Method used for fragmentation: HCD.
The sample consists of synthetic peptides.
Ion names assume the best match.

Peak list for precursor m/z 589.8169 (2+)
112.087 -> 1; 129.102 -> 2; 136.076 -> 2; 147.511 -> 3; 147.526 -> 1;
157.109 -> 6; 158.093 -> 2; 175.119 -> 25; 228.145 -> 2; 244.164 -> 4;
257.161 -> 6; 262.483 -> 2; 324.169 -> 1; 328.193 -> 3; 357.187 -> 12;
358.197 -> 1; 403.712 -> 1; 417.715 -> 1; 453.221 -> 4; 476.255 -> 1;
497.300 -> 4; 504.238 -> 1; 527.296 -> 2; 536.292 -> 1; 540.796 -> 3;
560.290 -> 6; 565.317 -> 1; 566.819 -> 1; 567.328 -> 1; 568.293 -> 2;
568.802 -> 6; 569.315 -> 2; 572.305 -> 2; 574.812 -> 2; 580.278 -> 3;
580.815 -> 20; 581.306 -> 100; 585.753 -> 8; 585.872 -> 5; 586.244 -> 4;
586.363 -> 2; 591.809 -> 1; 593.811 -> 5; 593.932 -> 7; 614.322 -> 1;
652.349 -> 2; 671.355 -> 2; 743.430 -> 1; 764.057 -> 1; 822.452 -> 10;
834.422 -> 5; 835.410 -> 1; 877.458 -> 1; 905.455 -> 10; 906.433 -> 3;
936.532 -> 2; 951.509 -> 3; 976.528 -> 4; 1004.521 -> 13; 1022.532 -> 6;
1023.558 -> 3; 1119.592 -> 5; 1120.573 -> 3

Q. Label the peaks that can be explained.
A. {"175.12": "y1", "565.32": "y5", "652.35": "y6", "822.45": "y8", "951.51": "y9", "476.26": "y9^2+", "1022.53": "y10", "228.15": "b2", "357.19": "b3", "527.30": "b5", "614.32": "b6", "671.36": "b7", "834.42": "b8", "417.72": "b8^2+", "905.46": "b9", "453.22": "b9^2+", "1004.52": "b10", "157.11": "y1-18", "158.09": "y1-17", "257.16": "y2-17", "328.19": "y3-17", "877.46": "a9", "976.53": "a10", "580.82": "precursor-18^2+", "581.31": "precursor-17^2+", "112.09": "immonium R-17", "136.08": "immonium Y"}

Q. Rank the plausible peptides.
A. RAEGLSGYAVR
Assignment confidence: 0.99

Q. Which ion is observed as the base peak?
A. That's precursor-17^2+ at m/z 581.306, in other words the whole peptide after loss of ammonia.